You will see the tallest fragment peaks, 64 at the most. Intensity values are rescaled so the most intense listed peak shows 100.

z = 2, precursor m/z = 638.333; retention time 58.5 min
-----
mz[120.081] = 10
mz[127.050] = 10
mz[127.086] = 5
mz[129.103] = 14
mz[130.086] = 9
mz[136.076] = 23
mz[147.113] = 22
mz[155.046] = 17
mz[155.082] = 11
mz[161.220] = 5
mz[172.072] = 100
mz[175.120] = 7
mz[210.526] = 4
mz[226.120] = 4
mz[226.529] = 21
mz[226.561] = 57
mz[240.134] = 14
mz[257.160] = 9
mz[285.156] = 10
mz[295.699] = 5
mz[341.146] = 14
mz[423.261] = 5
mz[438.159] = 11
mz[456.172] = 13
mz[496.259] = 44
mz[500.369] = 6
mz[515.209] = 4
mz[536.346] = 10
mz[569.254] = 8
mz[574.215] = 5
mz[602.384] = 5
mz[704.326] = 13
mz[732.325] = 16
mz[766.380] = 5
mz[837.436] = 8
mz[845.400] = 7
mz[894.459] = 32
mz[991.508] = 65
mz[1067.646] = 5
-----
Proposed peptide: GNLPGADDLYIK
How sure: 0.99
Modifications: none; Theoretical neutral mass: 1274.6507 Da; Explained intensity: 67%; Cleavages seen: 7 of 11; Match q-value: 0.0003; Observed mass: 1274.651 Da
Peak identities: 127.086 int. PG-CO, 129.103 y1-H2O, 130.086 y1-NH3, 136.076 Imm-Y, 147.113 y1, 155.046 b2-NH3, 155.082 int. PG, 172.072 b2, 226.120 int. PGA, 257.160 a3, 285.156 b3, 341.146 int. PGAD, 423.261 y3, 456.172 int. PGADD, 496.259 y9²⁺, 536.346 y4, 569.254 int. PGADDL, 837.436 y7, 894.459 y8, 991.508 y9

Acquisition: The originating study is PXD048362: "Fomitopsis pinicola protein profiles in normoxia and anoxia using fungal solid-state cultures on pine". The specimen is from Fomitopsis pinicola. The proteins were cleaved with trypsin. The spectra were recorded on Orbitrap Exploris 480.